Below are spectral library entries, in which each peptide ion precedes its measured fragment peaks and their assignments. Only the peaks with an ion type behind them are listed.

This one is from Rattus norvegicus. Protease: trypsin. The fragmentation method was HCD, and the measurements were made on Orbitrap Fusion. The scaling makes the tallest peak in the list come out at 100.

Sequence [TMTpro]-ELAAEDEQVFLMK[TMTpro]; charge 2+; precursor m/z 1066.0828
120.081 | 7 "F immonium"
245.077 | 10 "internal ED"
305.215 | 36 "cleaved tag"
316.115 | 7 "internal AED"
373.135 | 11 "internal DEQ"
406.262 | 22 "a1+"
434.257 | 100 "b1+"
451.320 | 98 "y1+"
519.346 | 13 "a2+"
547.341 | 49 "b2+"
582.360 | 53 "y2+"
590.381 | 6 "a3+"
618.378 | 71 "b3+"
689.415 | 39 "b4+"
695.444 | 44 "y3+"
790.464 | 8 "a5+"
818.459 | 27 "b5+"
842.512 | 38 "y4+"
933.485 | 38 "b6+"
941.580 | 10 "y5+"
942.584 | 11 "y5+ M+1"
1062.526 | 25 "b7+"
1162.588 | 6 "a8+"
1190.586 | 34 "b8+"
1191.587 | 39 "b8+ M+1"
1289.653 | 20 "b9+"
1290.656 | 27 "b9+ M+1"
1436.719 | 7 "b10+"
1549.812 | 7 "b11+"
P(correct): 99%

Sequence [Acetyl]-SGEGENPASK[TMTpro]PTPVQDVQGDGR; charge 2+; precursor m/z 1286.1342
158.092 | 5 "y1-NH3+"
169.061 | 6 "b2-H2O+"
175.119 | 10 "y1+"
187.071 | 22 "b2+"
215.114 | 4 "y2-NH3+"
232.140 | 100 "y2+"
244.093 | 14 "internal EN"
256.129 | 4 "internal PAS"
298.103 | 4 "b3-H2O+"
301.114 | 9 "internal GEN"
305.214 | 30 "cleaved tag"
316.114 | 19 "b3+"
347.167 | 4 "y3+"
355.125 | 8 "b4-H2O+"
373.135 | 16 "b4+"
404.189 | 15 "y4+"
440.214 | 5 "internal PVQD"
484.167 | 6 "b5-H2O+"
502.178 | 12 "b5+"
502.330 | 5 "internal SK[TMTpro]-H2O"
515.221 | 6 "y5-NH3+"
520.341 | 8 "internal SK[TMTpro]"
532.247 | 15 "y5+"
598.210 | 7 "b6-H2O+"
631.315 | 73 "y6+"
688.431 | 11 "internal PASK[TMTpro]"
746.342 | 12 "y7+"
850.966 | 7 "y13++"
851.468 | 9 "y13++ M+1"
874.401 | 7 "y8+"
894.481 | 8 "y14++"
894.983 | 12 "y14++ M+1"
970.020 | 8 "y16-NH3++"
978.526 | 13 "y16++"
1035.548 | 4 "y17++"
1070.522 | 27 "y10+"
1071.525 | 29 "y10+ M+1"
1171.566 | 6 "y11+"
1251.601 | 5 "y12-NH3+"
1268.623 | 64 "y12+"
1277.628 | 8 "parent-NH3++"
1303.645 | 9 "b10+"
P(correct): 99%

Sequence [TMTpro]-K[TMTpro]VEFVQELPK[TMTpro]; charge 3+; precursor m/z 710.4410
120.081 | 17 "F immonium"
274.690 | 6 "y2++"
305.214 | 37 "cleaved tag"
451.320 | 58 "y1+"
483.317 | 20 "b3++"
548.372 | 100 "y2+"
556.851 | 31 "b4++"
606.386 | 34 "b5++"
661.456 | 13 "y3+"
670.415 | 31 "b6++"
734.936 | 41 "b7++"
737.517 | 6 "b1+"
790.499 | 8 "y4+"
1211.764 | 6 "b5+"
1468.864 | 8 "b7+"
P(correct): 99%

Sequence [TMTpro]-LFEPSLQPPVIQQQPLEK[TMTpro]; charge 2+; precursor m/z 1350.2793
183.149 | 3 "internal PL-CO"
185.092 | 3 "internal PS"
211.144 | 4 "internal PL"
257.124 | 6 "internal QQ"
280.166 | 4 "internal PSL-H2O"
294.181 | 19 "internal PPV"
298.176 | 4 "internal PSL"
305.214 | 30 "cleaved tag"
322.176 | 4 "internal PLE-H2O"
340.186 | 4 "internal PLE"
390.303 | 29 "a1+"
407.265 | 18 "internal PPVI"
418.298 | 85 "b1+"
426.235 | 7 "internal PSLQ"
451.320 | 54 "y1+"
535.323 | 12 "internal PPVIQ"
537.372 | 8 "a2+"
565.366 | 48 "b2+"
580.362 | 23 "y2+"
663.383 | 10 "internal PPVIQQ"
666.414 | 19 "a3+"
694.409 | 100 "b3+"
772.488 | 3 "y4-H2O+"
790.499 | 97 "y4+"
790.969 | 11 "y11++"
850.499 | 4 "a5+"
860.484 | 6 "b5-H2O+"
878.493 | 21 "b5+"
900.546 | 6 "y5-H2O+"
901.533 | 11 "y5-NH3+"
918.557 | 7 "y5+"
963.582 | 13 "a6+"
973.568 | 8 "b6-H2O+"
991.578 | 23 "b6+"
1029.591 | 5 "y6-NH3+"
1046.619 | 5 "y6+"
1091.640 | 7 "a7+"
1119.635 | 44 "b7+"
1157.650 | 5 "y7-NH3+"
1174.675 | 5 "y7+"
1287.752 | 4 "y8+"
1288.762 | 5 "y8+ M+1"
1580.932 | 15 "y11+"
1581.934 | 19 "y11+ M+1"
P(correct): 99%